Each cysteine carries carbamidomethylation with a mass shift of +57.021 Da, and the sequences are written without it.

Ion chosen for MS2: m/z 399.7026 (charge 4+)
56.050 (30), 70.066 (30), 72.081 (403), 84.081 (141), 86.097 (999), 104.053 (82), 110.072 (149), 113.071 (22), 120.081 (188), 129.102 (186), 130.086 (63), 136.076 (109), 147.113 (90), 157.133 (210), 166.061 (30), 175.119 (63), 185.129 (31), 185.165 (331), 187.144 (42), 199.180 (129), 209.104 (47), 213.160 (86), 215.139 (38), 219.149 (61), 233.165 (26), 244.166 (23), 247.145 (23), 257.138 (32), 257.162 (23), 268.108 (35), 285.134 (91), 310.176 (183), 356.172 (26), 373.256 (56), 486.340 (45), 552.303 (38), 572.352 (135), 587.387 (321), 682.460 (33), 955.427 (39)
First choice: ALFHALGMSDKDYK
Confidence: 60%
Identified fragments:
mz,ion
86.10,imm(L/I)
157.13,a2
120.08,imm(F)
129.10,y1-H2O
310.18,y2
110.07,imm(H)
84.08,imm(K-NH3)
136.08,imm(Y)
285.13,int. FH
147.11,y1
104.05,imm(M)
130.09,y1-NH3
209.10,int. HA
257.14,int. FH-CO
185.13,b2
356.17,int. FHA

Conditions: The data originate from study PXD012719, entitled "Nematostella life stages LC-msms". The biological material was derived from Nematostella vectensis. Digestion protease: trypsin. The spectra were recorded on Q Exactive. Fragment m/z values are singly charged equivalents where a charge could be assigned, and as recorded otherwise.